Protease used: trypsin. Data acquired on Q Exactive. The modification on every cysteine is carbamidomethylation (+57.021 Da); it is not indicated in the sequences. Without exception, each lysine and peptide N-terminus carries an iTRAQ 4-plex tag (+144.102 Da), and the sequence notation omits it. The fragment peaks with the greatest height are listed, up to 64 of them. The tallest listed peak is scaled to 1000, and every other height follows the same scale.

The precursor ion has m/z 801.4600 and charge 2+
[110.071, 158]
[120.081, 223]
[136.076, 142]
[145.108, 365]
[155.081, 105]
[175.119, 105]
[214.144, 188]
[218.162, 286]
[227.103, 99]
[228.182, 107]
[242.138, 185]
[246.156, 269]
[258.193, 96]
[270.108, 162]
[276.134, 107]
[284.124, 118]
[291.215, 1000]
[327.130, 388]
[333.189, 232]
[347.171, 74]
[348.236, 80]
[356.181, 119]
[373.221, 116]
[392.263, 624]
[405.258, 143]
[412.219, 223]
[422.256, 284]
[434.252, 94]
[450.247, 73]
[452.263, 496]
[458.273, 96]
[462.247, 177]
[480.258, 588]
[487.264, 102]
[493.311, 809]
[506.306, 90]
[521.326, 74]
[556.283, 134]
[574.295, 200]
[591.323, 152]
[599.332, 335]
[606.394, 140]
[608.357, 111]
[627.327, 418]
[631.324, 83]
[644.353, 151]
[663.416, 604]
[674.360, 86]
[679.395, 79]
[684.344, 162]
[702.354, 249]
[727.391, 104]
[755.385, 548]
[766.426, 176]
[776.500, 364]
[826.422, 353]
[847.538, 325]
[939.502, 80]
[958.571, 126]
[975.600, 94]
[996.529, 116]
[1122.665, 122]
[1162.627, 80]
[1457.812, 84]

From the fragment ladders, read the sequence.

The precursor is at m/z 801.4600, its charge is 2+, and its neutral mass is 1600.905 Da.

y ions, from the C-terminus, starting at water plus a proton (19.018):
y1 291.215: +272.197 = K(+144.10)
y2 392.263: +101.048 = T
y3 493.311: +101.048 = T
y4 606.394: +113.083 = L/I
y5 663.416: +57.022 = G
y6 776.500: +113.084 = L/I
y7 847.538: +71.038 = A
y8 975.600: +128.062 = Q
y9 1122.665: +147.065 = F
From the final y ion to the whole peptide (MH+): 479.25 = unidentified residues

b ions: N-terminus first, starting mass one proton (1.007):
b1 246.156: +245.149 = T with the terminal +144.10
b2 333.189: +87.033 = S
b3 480.258: +147.069 = F
b4 627.327: +147.069 = F
b5 755.385: +128.058 = Q
b6 826.422: +71.037 = A
b7 939.502: +113.080 = L/I
b8 996.529: +57.027 = G

It matches TSFFQALGITTK, which is 1600.907 Da by calculation. Caveat: nothing in these steps tells L from I.

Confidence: confident, 99%
Fragment assignments: 291.22: y1+, 392.26: y2+, 493.31: y3+, 606.39: y4+, 663.42: y5+, 776.50: y6+, 847.54: y7+, 975.60: y8+, 1122.67: y9+, 246.16: b1+, 333.19: b2+, 480.26: b3+, 627.33: b4+, 755.39: b5+, 826.42: b6+, 939.50: b7+, 996.53: b8+, 958.57: y8-NH3+, 462.25: b3-H2O+, 218.16: a1+, 452.26: a3+, 599.33: a4+, 727.39: a5+, 276.13: internal FQ, 347.17: internal FQA, 120.08: imm F, 145.11: tag ion